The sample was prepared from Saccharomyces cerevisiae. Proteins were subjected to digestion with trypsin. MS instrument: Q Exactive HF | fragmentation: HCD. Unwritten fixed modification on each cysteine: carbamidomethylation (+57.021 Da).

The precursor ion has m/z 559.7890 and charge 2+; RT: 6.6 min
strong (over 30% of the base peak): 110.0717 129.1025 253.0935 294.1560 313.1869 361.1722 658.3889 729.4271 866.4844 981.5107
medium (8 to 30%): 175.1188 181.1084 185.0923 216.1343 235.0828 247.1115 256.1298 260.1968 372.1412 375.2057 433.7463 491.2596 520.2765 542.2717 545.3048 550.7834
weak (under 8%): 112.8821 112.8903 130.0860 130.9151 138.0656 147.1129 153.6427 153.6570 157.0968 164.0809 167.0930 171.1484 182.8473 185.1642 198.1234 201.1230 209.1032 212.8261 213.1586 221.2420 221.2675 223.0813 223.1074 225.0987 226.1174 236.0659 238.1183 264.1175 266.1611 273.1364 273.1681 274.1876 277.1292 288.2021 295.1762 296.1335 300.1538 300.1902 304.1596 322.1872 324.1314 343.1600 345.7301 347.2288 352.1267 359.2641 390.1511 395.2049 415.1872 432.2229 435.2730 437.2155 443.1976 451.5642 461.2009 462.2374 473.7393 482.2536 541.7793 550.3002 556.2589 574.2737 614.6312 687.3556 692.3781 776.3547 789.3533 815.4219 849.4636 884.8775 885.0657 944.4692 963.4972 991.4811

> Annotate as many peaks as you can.
175.1188,y1 +R
304.1596,y2 +E
432.2229,y3 +Q
545.3048,y4 +L
658.3889,y5 +L
729.4271,y6 +A
866.4844,y7 +H
433.7463,y7++
981.5107,y8 +D
491.2596,y8++
253.0935,b2 +HD
390.1511,b3 +H
574.2737,b5 +AL
687.3556,b6 +L
815.4219,b7 +Q
849.4636,y7-NH3
963.4972,y8-H2O
482.2536,y8-H2O++
235.0828,b2-H2O
372.1412,b3-H2O
556.2589,b5-H2O
225.0987,a2
550.7834,parent-H2O++
181.1084,HA-CO internal
209.1032,HA internal
322.1872,HAL internal
324.1314,DHA internal
435.2730,HALL internal
437.2155,DHAL internal
110.0717,imm(H)

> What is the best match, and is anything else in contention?
1) HDHALLQER 99%

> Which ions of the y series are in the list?
y1, y2, y3, y4, y5, y6, y7 and y8.

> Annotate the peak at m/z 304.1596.
The signal at m/z 304.1596 corresponds to y2, namely the last 2 residues (ER), charge 1+.

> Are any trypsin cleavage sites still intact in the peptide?
The peptide contains none.